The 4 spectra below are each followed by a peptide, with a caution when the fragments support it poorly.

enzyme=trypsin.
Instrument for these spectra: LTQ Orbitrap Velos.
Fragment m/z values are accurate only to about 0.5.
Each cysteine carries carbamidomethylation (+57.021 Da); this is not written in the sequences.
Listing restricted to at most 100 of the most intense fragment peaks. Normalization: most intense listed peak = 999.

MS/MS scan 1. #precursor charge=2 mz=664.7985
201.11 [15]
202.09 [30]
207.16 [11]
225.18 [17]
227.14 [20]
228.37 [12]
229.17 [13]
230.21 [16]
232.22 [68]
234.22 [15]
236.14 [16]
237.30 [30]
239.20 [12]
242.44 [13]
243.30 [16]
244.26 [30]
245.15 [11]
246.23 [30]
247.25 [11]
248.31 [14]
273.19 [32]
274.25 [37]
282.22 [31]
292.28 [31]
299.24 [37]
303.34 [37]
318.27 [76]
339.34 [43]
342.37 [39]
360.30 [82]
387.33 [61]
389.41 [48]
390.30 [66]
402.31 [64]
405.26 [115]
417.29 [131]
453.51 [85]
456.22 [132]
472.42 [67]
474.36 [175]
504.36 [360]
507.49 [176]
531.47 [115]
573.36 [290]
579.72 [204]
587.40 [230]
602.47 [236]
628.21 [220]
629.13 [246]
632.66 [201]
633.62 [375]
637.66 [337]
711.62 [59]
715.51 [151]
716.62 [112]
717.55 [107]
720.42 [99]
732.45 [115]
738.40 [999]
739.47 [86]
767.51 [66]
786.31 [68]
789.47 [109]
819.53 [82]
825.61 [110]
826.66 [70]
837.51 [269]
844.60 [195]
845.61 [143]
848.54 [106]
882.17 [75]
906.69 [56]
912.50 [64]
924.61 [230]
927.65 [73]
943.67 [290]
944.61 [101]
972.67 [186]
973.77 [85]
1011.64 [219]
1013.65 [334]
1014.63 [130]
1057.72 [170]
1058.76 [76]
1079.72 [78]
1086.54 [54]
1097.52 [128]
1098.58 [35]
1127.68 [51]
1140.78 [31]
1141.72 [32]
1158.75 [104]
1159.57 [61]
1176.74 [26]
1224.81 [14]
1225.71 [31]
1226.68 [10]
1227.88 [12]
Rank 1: [+42.0106]-GAFSSVSM[+15.9949]SGGAGR, 85%
Theoretical neutral mass: 1327.5827 Da; Observed mass: 1327.582 Da; Residues the ladder does not order: G1-A2, S7-M8, G13-R14
Peak assignments: 232.22 y2, 303.34 y3, 360.30 y4, 417.29 y5, 504.36 y6, 738.40 y8, 837.51 y9, 924.61 y10, 1011.64 y11, 1158.75 y12, 318.27 b3, 405.26 b4, 912.50 b9, 1097.52 b12, 342.37 y4-H2O, 720.42 y8-H2O, 387.33 b4-H2O, 474.36 b5-H2O, 573.36 b6-H2O, 739.47 y8 13C, 1098.58 b12 13C, 1159.57 y12 13C

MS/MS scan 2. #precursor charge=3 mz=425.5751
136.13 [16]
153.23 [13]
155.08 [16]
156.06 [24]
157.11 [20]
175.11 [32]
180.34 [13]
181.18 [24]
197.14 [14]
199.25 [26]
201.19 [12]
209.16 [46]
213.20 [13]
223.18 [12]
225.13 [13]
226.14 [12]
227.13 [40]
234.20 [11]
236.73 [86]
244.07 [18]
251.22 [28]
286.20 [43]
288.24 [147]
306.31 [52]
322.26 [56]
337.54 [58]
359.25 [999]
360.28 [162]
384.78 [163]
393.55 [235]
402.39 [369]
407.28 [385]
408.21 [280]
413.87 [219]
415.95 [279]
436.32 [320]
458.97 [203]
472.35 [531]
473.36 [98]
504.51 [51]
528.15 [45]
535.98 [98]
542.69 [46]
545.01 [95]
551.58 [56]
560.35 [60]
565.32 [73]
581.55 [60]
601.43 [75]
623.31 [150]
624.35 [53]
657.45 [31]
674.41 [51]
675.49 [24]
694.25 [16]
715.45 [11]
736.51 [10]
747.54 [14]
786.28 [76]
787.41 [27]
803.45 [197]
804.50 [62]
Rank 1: [+26.0157]-LKYENELALR, 80%
Observed mass: 1273.703 Da
Peak assignments: 175.11 y1, 288.24 y2, 359.25 y3, 472.35 y4, 236.73 y4^2+, 601.43 y5, 715.45 y6, 504.51 y8^2+, 560.35 b4, 674.41 b5, 803.45 b6, 402.39 b6^2+, 458.97 b7^2+, 413.87 y7-H2O^2+, 251.22 b2-NH3, 360.28 y3 13C, 473.36 y4 13C, 675.49 b5 13C, 804.50 b6 13C

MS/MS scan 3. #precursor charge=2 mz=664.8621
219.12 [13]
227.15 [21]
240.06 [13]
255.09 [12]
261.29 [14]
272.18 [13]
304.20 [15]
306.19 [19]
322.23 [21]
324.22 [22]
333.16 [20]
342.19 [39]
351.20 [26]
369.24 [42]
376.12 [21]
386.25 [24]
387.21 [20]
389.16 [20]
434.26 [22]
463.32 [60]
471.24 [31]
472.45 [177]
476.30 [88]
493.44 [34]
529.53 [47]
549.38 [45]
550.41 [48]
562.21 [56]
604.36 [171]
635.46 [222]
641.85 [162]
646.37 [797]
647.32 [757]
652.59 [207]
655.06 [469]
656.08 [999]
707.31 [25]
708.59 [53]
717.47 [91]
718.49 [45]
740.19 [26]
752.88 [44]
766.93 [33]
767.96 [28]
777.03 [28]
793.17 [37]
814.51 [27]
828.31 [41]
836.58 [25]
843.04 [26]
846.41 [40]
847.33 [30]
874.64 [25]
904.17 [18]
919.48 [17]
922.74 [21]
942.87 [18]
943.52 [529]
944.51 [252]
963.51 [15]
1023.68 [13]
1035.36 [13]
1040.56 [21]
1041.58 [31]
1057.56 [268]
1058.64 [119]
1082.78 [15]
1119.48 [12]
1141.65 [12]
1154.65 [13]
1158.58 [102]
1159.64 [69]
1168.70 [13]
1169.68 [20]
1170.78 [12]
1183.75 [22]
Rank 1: [+42.0106]-KTNPEIQSTLR, 90%
Theoretical neutral mass: 1327.7096 Da; Observed mass: 1327.710 Da; Residues the ladder does not order: S8-T9
Peak assignments: 476.30 y4, 604.36 y5, 717.47 y6, 846.41 y7, 943.52 y8, 472.45 y8^2+, 1057.56 y9, 1158.58 y10, 272.18 b2, 386.25 b3, 1041.58 b9, 1154.65 b10, 1040.56 y9-NH3, 255.09 b2-NH3, 369.24 b3-NH3, 707.31 b6-H2O, 656.08 precursor-H2O^2+, 718.49 y6 13C, 944.51 y8 13C, 1058.64 y9 13C, 1159.64 y10 13C

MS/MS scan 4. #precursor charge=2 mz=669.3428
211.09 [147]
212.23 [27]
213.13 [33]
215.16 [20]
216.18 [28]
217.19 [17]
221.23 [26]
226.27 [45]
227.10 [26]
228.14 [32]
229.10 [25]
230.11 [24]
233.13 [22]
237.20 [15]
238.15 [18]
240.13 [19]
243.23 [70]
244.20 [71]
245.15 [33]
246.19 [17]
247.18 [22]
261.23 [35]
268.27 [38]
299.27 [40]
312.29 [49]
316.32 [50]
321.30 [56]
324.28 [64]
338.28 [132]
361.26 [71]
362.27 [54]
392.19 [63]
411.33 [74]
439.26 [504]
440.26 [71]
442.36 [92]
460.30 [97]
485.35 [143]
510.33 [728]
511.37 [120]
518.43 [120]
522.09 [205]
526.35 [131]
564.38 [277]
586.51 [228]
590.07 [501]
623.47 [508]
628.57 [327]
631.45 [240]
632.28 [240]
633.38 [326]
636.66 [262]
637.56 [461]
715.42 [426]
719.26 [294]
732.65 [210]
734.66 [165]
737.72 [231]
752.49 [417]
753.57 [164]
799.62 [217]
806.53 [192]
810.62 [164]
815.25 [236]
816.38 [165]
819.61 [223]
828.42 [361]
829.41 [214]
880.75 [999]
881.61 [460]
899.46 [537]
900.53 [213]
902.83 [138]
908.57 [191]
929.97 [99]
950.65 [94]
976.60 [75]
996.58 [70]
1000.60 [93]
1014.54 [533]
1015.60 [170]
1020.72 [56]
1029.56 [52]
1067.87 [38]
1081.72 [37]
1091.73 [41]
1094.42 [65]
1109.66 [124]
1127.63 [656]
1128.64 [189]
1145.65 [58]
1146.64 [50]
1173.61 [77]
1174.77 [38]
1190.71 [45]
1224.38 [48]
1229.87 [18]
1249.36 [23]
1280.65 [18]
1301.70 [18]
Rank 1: [+26.0157]-LALDM[+15.9949]EIATYR, 85%
Theoretical neutral mass: 1336.6697 Da; Observed mass: 1336.671 Da; Residues the ladder does not order: L1-A2, Y10-R11
Peak assignments: 338.28 y2, 439.26 y3, 510.33 y4, 623.47 y5, 312.29 y5^2+, 752.49 y6, 899.46 y7, 1014.54 y8, 1127.63 y9, 564.38 y9^2+, 211.09 b2, 324.28 b3, 715.42 b6, 828.42 b7, 1000.60 b9, 321.30 y2-NH3, 996.58 y8-H2O, 1109.66 y9-H2O, 1145.65 b10-H2O, 411.33 a4, 440.26 y3 13C, 511.37 y4 13C, 753.57 y6 13C, 829.41 b7 13C, 900.53 y7 13C, 1015.60 y8 13C, 1128.64 y9 13C, 1146.64 b10-H2O 13C